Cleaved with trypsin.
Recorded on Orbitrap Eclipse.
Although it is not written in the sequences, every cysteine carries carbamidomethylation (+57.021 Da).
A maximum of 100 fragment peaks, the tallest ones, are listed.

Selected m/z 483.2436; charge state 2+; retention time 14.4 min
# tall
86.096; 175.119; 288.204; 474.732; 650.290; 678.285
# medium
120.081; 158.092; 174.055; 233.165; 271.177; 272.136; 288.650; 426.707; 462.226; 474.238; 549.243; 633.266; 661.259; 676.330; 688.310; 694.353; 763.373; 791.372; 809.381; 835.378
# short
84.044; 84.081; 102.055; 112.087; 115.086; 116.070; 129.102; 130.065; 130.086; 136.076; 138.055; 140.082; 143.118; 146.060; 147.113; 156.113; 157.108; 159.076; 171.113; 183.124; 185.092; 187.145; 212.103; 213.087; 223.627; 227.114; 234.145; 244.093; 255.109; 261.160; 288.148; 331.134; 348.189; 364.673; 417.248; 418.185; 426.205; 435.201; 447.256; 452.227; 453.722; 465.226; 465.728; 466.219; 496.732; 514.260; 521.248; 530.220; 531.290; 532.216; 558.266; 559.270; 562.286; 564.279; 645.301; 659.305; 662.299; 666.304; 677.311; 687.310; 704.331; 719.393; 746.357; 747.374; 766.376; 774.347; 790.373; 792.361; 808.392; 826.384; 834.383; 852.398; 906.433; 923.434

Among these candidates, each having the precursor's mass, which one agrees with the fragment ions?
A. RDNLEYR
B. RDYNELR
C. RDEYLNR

Best fit: B
Matches among the b and y ions: 5 for A, 11 for B and 5 for C.

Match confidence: very strong, 99%
Assigned peaks: b5 = 678.285, p-NH3(2+) = 474.732, y2 = 288.204, y1 = 175.119, a5 = 650.290, immonium L/I = 86.096, y6 = 809.381, y5 = 694.353, b6 = 791.372, b4 = 549.243, b5-NH3 = 661.259, y1-NH3 = 158.092, b2 = 272.136, p-H2O(2+) = 474.238, a6 = 763.373, y2-NH3 = 271.177, immonium R-NH3 = 112.087, y6-NH3 = 792.361, immonium E-H2O = 84.044, b4-NH3 = 532.216, immonium E = 102.055, b6-NH3 = 774.347, b3 = 435.201, b2-NH3 = 255.109, immonium Y = 136.076, y1-H2O = 157.108, y4 = 531.290, y4-NH3 = 514.260, b5-NH3(2+) = 331.134, a4 = 521.248, internal NE = 244.093, y3 = 417.248